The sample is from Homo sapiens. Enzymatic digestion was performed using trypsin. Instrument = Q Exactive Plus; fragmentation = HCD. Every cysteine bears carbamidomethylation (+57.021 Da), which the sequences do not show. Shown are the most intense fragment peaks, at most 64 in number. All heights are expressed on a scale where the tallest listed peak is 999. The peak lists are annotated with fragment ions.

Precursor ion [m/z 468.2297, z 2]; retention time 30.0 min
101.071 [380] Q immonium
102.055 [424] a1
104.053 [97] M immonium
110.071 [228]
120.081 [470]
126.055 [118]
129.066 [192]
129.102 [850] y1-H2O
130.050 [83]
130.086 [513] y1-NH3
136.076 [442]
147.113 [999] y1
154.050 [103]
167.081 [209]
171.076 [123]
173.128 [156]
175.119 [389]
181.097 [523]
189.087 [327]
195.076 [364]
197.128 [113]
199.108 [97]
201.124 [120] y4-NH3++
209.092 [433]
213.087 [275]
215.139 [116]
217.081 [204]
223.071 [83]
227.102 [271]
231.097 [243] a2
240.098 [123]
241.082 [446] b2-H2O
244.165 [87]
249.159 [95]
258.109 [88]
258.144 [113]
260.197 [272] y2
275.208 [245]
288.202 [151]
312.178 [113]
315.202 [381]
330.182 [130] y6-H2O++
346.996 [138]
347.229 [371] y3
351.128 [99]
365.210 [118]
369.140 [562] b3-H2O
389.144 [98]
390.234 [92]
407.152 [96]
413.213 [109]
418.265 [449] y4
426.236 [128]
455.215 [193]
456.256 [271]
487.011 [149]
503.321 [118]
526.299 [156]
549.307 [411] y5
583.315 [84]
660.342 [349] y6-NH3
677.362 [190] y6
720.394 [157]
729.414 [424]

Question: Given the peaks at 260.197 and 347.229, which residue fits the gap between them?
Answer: A residue mass of 87.032, that of serine (S), matches the observed gap of 87.032.

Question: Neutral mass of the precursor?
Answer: 934.445 Da. Working: subtract the proton mass 1.00728 from the m/z, then multiply by 2.

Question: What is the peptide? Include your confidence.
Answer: EEQMASIK
ID confidence: 99%

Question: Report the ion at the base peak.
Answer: What appears at m/z 147.113 is y1, namely the last residue (K), charge 1+.

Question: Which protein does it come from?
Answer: Inhibitor of growth protein 3 (ING3, Q9NXR8), residues 59 to 66.